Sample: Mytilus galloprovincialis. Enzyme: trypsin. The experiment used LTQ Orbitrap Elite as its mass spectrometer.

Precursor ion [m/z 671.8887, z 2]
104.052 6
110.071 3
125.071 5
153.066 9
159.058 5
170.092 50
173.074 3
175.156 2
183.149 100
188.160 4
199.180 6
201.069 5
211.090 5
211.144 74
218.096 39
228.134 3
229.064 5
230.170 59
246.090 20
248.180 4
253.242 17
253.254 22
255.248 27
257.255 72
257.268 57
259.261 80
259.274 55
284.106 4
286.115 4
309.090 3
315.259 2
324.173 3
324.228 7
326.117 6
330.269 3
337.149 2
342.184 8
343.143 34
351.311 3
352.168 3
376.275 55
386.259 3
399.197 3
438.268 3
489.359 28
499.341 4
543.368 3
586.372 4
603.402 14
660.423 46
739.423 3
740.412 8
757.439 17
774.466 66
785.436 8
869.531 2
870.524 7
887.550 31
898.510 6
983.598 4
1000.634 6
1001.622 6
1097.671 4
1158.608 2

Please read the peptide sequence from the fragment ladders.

Taking the precursor at m/z 671.8887 with its charge of 2+, we get a neutral mass of 1341.763 Da.

The y ions, taken from the C-terminus, build up from water plus a proton (19.018):
y1 376.275: +357.257 = K(+229.16)
y2 489.359: +113.084 = L/I
y3 603.402: +114.043 = N
y4 660.423: +57.021 = G
y5 774.466: +114.043 = N
y6 887.550: +113.084 = L/I
y7 1000.634: +113.084 = L/I
From the last y ion to the intact peptide (MH+): 342.14 = residues left unassigned

The b-ion series, read from the N-terminus, with a start of 1.007 (one proton):
b2 246.090: +245.083 = a gap (could be M + N, in either order)
b3 343.143: +97.053 = P

Combined: <gap 245.083>PLLNGNLK[+229.1629]. These steps give only the mass of each gap. L = Leu or Ile.

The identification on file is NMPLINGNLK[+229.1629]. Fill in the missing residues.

The gap of 245.083 is NM, calculated 245.083.
Peptide mass: 1341.764 Da (calculated).

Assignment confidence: 0.99
Matched peaks: y5 (774.466) | intact tag (230.170) | y1 (376.275) | y4 (660.423) | a2 (218.096) | b3 (343.143) | y6 (887.550) | y2 (489.359) | b2 (246.090) | y5-NH3 (757.439) | y3 (603.402) | int. MPL (342.184) | int. PLI (324.228) | y6-NH3 (870.524) | b3-NH3 (326.117) | y7 (1000.634) | imm M (104.052) | b2-NH3 (229.064) | int. NGN (286.115) | y7-NH3 (983.598) | y3-NH3 (586.372) | int. INGN (399.197) | int. PLIN (438.268)